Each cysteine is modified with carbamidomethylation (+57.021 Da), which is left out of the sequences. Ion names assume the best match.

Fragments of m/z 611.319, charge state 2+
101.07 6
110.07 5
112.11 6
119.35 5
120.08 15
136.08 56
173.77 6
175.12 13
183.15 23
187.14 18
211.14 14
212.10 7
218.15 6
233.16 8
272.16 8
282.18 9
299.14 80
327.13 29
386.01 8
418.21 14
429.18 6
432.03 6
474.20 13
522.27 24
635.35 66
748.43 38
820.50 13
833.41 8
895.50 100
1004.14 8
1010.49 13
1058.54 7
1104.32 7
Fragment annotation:
175.12  y1+
522.27  y4+
635.35  y5+
748.43  y6+
895.50  y7+
327.13  b2+
474.20  b3+
418.21  y3-NH3+
299.14  a2+
120.08  imm F
136.08  imm Y
Call: YYFILSPYR 0.99
Monoisotopic mass: 1220.6230 Da

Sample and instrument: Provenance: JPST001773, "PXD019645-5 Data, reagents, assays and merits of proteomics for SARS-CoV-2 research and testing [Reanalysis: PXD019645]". Proteins were subjected to digestion with trypsin. MS/MS acquired on Orbitrap Fusion Lumos.